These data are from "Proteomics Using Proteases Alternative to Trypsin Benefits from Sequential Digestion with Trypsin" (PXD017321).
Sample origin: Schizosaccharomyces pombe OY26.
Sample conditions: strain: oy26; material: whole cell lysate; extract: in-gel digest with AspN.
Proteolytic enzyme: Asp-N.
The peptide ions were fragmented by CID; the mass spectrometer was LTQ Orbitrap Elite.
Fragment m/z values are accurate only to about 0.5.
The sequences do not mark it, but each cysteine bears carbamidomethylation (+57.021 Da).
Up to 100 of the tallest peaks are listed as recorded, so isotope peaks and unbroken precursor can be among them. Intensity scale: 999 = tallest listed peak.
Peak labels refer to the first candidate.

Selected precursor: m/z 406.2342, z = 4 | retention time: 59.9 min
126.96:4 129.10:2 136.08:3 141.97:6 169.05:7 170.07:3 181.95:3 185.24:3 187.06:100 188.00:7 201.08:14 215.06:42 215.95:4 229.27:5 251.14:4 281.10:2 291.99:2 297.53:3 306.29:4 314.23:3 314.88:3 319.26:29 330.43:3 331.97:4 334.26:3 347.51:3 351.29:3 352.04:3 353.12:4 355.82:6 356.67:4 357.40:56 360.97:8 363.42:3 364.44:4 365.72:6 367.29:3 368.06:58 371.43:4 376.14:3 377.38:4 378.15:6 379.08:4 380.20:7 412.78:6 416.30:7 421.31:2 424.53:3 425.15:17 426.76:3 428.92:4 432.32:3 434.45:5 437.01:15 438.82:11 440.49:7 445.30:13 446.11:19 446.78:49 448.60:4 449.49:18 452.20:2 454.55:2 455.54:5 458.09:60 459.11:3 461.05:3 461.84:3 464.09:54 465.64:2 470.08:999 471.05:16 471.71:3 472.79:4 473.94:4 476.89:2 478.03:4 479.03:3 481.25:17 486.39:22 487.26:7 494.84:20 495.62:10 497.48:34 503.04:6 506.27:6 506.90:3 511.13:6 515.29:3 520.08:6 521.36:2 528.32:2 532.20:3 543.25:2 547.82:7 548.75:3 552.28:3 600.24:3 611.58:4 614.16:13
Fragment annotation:
* 446.78 = y7++
* 497.48 = y8++
* 470.08 = y12+++
* 215.06 = b2
* 187.06 = a2
Call: DVANKTTLVKLEKY
Conf.: 0.99
Other contenders: none
Precursor error: -0.6 ppm; From protein: Homoserine dehydrogenase (hom6, O94671); Position in protein: 300-313; Measured neutral mass: 1620.908 Da; Residues whose order the peaks leave open: D1-V2, A3-T6, L8-Y14